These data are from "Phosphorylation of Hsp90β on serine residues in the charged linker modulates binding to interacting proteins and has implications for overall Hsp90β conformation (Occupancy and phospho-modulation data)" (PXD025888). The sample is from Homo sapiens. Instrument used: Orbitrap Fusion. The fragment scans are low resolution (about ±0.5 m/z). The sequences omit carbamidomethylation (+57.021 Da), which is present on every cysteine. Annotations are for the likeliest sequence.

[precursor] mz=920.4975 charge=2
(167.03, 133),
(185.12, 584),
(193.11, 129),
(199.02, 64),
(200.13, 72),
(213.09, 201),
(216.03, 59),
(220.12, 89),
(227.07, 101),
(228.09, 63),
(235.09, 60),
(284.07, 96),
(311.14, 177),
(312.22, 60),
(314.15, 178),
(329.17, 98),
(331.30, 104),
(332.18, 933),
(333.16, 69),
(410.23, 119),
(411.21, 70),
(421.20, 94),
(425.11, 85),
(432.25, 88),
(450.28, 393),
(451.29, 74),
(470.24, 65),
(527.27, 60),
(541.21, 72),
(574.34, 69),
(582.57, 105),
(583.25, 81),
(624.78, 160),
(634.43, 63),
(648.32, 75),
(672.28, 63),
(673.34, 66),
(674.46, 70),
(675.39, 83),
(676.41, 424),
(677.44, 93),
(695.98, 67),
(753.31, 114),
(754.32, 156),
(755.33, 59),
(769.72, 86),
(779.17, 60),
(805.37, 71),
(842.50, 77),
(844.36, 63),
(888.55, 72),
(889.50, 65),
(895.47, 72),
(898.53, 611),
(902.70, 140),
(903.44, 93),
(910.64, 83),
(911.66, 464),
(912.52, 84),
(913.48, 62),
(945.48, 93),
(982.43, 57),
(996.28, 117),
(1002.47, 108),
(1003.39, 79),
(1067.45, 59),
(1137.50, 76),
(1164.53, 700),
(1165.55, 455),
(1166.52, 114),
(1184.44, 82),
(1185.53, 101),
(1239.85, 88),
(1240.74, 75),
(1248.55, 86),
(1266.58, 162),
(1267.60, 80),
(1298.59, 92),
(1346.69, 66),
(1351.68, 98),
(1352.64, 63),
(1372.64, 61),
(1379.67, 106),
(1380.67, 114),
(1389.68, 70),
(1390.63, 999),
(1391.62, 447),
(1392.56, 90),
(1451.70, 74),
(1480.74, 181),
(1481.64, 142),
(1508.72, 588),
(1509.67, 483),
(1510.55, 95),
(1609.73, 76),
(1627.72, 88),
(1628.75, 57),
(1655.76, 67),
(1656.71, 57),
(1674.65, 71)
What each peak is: 332.18 y2 +FR(+10), 574.34 y4 +LE, 675.39 y5 +T, 895.47 y7 +GY, 1067.45 y9 +AT, 1164.53 y10 +P, 1390.63 y12 +PE, 695.98 y12++, 1627.72 y14 +AR(+10), 213.09 b2 +LV, 284.07 b3 +A, 450.28 b4 +R(+10), 676.41 b6 +PE, 844.36 b8 +PA, 945.48 b9 +T, 1002.47 b10 +G, 1266.58 b12 +YT, 1379.67 b13 +L, 1508.72 b14 +E, 1655.76 b15 +F, 167.03 y1-H2O, 314.15 y2-H2O, 1372.64 y12-H2O, 1609.73 y14-H2O, 805.37 y14-H2O++, 432.25 b4-H2O, 1248.55 b12-H2O, 648.32 a6, 1137.50 a11, 1351.68 a13, 1480.74 a14, 185.12 y1 or a2, 583.25 b11++ or y10++, 911.66 precursor-H2O++, 451.29 b4 isotope, 677.44 b6 isotope, 1003.39 b10 isotope, 1267.60 b12 isotope, 1380.67 b13 isotope, 1391.62 y12 isotope, 1509.67 b14 isotope, 1628.75 y14 isotope, 1656.71 b15 isotope
Peptide call: LVAR(+10)PEPATGYTLEFR(+10)
Confidence in the match: 0.99
Alternatives: none in contention
Molecular formula: C71[13C]12H130N14[15N]8O24
Bonds covered: 13 of 15
Source protein: Fascin (FSCN1, Q16658)
Residues: 202-217
Protein's organism: Homo sapiens
Precursor neutral mass: 1838.980 Da
Residues whose order the peaks leave open: L1-V2, P5-E6